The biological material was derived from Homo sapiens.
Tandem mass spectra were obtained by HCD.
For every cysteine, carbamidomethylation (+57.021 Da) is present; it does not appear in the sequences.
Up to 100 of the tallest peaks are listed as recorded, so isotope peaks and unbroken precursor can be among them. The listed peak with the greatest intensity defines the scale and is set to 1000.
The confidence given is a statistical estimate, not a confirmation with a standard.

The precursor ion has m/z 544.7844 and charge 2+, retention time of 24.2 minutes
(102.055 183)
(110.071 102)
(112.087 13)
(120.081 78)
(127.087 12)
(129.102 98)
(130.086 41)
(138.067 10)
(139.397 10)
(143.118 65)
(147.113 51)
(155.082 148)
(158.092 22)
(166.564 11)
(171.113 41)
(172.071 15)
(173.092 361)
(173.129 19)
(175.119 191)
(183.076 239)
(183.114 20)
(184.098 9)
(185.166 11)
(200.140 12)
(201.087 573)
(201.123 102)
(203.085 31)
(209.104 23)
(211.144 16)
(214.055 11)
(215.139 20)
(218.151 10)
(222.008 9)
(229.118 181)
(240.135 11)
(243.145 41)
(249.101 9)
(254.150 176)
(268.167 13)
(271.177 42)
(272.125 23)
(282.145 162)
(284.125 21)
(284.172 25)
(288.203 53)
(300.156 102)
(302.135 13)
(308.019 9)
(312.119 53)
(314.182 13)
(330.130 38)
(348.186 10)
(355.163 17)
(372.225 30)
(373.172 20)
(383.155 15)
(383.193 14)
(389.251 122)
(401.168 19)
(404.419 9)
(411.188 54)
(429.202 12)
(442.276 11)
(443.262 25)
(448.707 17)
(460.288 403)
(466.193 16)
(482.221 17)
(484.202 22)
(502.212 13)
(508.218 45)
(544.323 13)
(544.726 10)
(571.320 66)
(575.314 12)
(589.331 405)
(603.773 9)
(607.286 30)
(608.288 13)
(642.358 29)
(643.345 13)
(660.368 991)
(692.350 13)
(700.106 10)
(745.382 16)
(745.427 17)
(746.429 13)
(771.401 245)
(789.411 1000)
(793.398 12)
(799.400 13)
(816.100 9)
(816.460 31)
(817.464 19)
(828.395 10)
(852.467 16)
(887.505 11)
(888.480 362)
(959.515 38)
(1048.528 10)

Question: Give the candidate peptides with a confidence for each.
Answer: EAVEAEATLR
ID confidence: secure

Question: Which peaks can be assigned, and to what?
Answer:
m/z 102.06: a1
m/z 112.09: imm R-NH3
m/z 143.12: internal AV-CO
m/z 158.09: y1-NH3
m/z 171.11: internal AV
m/z 173.09: a2
m/z 175.12: y1
m/z 183.08: b2-H2O
m/z 201.09: b2
m/z 201.12: internal VE-CO
m/z 215.14: internal TL
m/z 229.12: internal VE
m/z 271.18: y2-NH3
m/z 272.13: internal AEA
m/z 282.15: b3-H2O
m/z 284.13: internal EAT-H2O
m/z 288.20: y2
m/z 300.16: b3
m/z 302.14: internal EAT
m/z 312.12: internal EAE-H2O
m/z 330.13: internal EAE
m/z 372.23: y3-NH3
m/z 373.17: internal AEAT
m/z 389.25: y3
m/z 401.17: internal EAEA
m/z 411.19: b4-H2O
m/z 429.20: b4
m/z 442.28: y4-H2O
m/z 443.26: y4-NH3
m/z 460.29: y4
m/z 482.22: b5-H2O
m/z 571.32: y5-H2O
m/z 589.33: y5
m/z 642.36: y6-H2O
m/z 643.35: y6-NH3
m/z 660.37: y6
m/z 771.40: y7-H2O
m/z 789.41: y7
m/z 888.48: y8
m/z 959.52: y9

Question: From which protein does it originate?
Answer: Dihydropyrimidinase (DPYS, Q14117), residues 223 to 232.

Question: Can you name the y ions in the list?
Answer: y1, y2, y3, y4, y5, y6, y7, y8 and y9.

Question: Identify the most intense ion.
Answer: Ion: y7. m/z: 789.411. Corresponds to the last 7 residues (EAEATLR), charge 1+.